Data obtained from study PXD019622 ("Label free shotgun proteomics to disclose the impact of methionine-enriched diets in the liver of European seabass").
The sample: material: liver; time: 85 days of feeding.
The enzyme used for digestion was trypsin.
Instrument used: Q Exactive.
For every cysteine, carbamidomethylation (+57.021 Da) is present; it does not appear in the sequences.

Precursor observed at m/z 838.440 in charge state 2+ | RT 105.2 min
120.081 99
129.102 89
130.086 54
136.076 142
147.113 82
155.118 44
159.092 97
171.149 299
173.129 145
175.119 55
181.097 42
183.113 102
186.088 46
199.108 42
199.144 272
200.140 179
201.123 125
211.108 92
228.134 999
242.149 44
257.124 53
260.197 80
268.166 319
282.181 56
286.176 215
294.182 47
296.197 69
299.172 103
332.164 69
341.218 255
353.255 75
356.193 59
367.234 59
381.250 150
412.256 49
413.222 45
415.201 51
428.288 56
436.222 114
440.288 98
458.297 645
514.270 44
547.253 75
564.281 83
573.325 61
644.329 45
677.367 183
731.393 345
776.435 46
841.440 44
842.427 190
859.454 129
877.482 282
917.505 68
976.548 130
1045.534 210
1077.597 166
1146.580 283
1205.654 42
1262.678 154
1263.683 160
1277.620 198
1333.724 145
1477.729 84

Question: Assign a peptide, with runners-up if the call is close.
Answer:
* VVSIMTWQGTDPTLK (prob. 0.99)

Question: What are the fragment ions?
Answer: 147.113: y1, 260.197: y2, 458.297: y4, 573.325: y5, 731.393: y7, 859.454: y8, 1045.534: y9, 1146.580: y10, 1277.620: y11, 1477.729: y13, 199.144: b2, 286.176: b3, 129.102: y1-H2O, 130.086: y1-NH3, 440.288: y4-H2O, 841.440: y8-H2O, 842.427: y8-NH3, 268.166: b3-H2O, 381.250: b4-H2O, 171.149: a2, 173.129: internal SI-CO, 181.097: internal PT-H2O, 183.113: internal SI-H2O, 186.088: internal QG, 199.108: internal PT, 201.123: internal SI, 332.164: internal SIM, 159.092: immonium W
Likely also present: INIAGQTVTVLQGTMK, 2+, precursor 837.47. Ions: 228.134: b2, 341.218: b3, 412.256: b4, 436.222: y4, 564.281: y5, 677.367: y6, 776.435: y7, 877.482: y8, 976.548: y9, 1077.597: y10, 1205.654: y11, 1262.678: y12, 1333.724: y13